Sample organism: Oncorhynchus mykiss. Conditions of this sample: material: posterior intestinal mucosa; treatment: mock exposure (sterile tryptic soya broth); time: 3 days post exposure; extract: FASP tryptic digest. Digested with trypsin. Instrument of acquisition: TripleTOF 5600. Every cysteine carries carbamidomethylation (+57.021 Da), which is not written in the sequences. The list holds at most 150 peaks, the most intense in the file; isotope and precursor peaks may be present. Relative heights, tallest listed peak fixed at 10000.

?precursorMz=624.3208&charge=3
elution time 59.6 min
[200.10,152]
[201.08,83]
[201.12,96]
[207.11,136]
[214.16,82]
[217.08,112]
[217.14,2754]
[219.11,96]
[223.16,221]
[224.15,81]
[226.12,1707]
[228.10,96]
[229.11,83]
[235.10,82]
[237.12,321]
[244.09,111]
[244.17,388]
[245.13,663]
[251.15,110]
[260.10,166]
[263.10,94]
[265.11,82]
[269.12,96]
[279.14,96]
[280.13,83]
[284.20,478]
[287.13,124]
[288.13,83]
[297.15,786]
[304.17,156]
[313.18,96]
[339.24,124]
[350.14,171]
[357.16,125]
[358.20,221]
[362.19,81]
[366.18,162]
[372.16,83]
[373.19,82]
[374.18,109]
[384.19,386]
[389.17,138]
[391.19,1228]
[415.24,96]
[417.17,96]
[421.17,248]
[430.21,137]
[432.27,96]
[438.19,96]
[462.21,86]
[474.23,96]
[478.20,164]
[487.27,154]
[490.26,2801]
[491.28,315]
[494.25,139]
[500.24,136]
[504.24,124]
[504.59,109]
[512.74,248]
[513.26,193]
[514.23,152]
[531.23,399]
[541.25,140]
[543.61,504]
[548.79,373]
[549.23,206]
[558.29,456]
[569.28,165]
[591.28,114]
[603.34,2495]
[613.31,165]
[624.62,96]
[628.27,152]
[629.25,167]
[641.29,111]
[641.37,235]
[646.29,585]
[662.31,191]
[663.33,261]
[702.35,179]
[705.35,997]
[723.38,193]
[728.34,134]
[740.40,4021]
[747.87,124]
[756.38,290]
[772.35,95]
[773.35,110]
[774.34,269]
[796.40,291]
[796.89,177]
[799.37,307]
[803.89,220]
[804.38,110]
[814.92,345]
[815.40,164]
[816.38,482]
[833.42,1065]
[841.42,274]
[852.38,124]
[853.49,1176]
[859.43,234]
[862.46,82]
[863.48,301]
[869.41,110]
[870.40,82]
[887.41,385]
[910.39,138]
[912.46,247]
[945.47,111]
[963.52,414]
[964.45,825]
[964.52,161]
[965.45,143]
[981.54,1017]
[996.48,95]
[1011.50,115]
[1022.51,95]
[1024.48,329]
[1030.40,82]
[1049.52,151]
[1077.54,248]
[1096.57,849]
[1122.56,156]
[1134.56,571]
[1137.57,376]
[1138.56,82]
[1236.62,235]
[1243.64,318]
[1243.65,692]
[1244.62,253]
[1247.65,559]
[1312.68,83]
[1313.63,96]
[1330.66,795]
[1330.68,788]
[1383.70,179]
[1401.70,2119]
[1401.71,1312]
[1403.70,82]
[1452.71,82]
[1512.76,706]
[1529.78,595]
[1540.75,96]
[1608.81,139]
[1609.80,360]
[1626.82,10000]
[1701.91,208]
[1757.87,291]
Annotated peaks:
304.17 → y2
391.19 → y3
490.26 → y4
603.34 → y5
740.40 → y6
853.49 → y7
981.54 → y8
491.28 → y8^2+
1096.57 → y9
548.79 → y9^2+
1243.65 → y10
1330.68 → y11
1401.71 → y12
1529.78 → y13
1626.82 → y14
1757.87 → y15
245.13 → b2
287.13 → y2-NH3
237.12 → y4-NH3^2+
723.38 → y6-NH3
362.19 → y6-NH3^2+
1312.68 → y11-H2O
1313.63 → y11-NH3
1383.70 → y12-H2O
1512.76 → y13-NH3
756.38 → y13-H2O^2+
1608.81 → y14-H2O
1609.80 → y14-NH3
217.14 → a2
200.10 → int(QA)
226.12 → int(PQ)
244.09 → int(DQ)
263.10 → int(FD)
297.15 → int(PQA)
384.19 → int(PQAS)
421.17 → int(ASFD)
478.20 → int(SFDQ)
646.29 → int(PQASFD)
Plausible peptides:
1. IMPQASFDQLHIVSER 99%
Modifications: none | Monoisotopic mass: 1869.9407 Da | Precursor mass error: -0.1 ppm | Intensity explained: 60% | Bonds covered: 14 of 15 | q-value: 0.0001 | Neutral mass: 1869.941 Da | Residues the ladder does not order: E15-R16